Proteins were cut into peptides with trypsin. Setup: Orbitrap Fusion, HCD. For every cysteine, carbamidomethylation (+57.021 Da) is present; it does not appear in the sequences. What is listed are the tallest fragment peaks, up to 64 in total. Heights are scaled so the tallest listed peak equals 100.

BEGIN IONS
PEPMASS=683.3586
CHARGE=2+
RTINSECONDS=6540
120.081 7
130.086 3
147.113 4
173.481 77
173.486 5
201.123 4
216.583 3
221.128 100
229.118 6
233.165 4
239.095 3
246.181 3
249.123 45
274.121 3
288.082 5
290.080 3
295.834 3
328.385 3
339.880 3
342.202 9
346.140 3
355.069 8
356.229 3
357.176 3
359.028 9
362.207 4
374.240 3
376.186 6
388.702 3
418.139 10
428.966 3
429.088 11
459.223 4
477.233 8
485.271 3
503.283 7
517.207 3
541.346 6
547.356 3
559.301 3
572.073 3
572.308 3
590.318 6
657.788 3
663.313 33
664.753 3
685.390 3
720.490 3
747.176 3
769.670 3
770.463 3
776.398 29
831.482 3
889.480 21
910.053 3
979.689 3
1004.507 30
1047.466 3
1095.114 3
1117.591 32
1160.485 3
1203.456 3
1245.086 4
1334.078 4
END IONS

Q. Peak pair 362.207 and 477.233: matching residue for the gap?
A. Peak-to-peak difference 115.026; matches aspartate (D), residue mass 115.027.

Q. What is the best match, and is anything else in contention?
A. {"TFLDLICEQVK": "99%"}

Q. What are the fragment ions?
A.
mz,ion
147.11,y1 +K
246.18,y2 +V
374.24,y3 +Q
503.28,y4 +E
663.31,y5 +C
776.40,y6 +I
388.70,y6^2
889.48,y7 +L
1004.51,y8 +D
1117.59,y9 +L
559.30,y9^2
249.12,b2 +TF
362.21,b3 +L
477.23,b4 +D
590.32,b5 +L
130.09,y1-17
356.23,y3-18
485.27,y4-18
459.22,b4-18
572.31,b5-18
685.39,b6-18
221.13,a2
201.12,internal-LD-28
229.12,internal-LD
274.12,internal-IC
290.08,internal-CE
342.20,internal-LDL
357.18,internal-EQV
376.19,internal-FLD
418.14,internal-CEQ
517.21,internal-CEQV
120.08,immonium F

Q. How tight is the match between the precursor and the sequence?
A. Compared with the calculated m/z (683.3578), the error amounts to +1.2 ppm.

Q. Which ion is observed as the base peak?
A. m/z 221.128: a2, the first 2 residues (TF), charge 1+, minus CO.